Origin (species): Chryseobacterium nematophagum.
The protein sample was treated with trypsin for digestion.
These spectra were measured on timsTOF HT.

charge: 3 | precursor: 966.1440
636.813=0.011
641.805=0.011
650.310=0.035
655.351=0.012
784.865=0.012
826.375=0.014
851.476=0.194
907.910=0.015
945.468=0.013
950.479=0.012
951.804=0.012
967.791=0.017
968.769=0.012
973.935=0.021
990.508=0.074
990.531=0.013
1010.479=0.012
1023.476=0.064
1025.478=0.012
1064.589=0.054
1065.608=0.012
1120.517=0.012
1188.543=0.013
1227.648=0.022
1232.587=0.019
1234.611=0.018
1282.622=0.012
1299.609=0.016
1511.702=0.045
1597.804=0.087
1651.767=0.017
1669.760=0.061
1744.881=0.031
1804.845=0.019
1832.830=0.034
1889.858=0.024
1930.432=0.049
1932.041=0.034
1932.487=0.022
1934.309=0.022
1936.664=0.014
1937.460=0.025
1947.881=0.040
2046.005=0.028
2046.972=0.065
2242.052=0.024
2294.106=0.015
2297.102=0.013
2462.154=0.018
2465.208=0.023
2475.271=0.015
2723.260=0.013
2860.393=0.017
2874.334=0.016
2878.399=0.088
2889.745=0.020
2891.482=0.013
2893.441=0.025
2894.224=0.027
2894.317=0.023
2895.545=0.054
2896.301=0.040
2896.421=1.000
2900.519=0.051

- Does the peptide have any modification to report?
  No modifications to list.

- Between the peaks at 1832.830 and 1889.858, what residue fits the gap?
  The gap is 57.028, which matches glycine (G), residue mass 57.021.

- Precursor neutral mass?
  Computed: 2895.410 Da. Method: (m/z − 1.00728) × 3.

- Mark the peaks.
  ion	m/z
b12 2+	650.310
y5	655.351
b15 2+	784.865
b16-H2O 2+	826.375
y7	851.476
b17-H2O 2+	907.910
b19 2+	973.935
y9-NH3	990.531
y19 2+	1010.479
b20 2+	1023.476
y10	1064.589
y11	1227.648
b12	1299.609
b14	1511.702
y15	1597.804
b16-H2O	1651.767
b16	1669.760
y16	1744.881
b17	1832.830
b18	1889.858
b22	2242.052
y21	2294.106
b24	2462.154
prec	2896.421

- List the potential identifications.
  {"ISMVTAHHTSSFPDGTYGGVPVGYIFR": "99%"}

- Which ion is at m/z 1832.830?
  Identity of m/z 1832.830: b17 - the first 17 residues (ISMVTAHHTSSFPDGTY), charge 1+.

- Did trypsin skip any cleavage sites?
  None.

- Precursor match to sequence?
  Theoretical m/z = 966.1411, thus error = +3.0 ppm.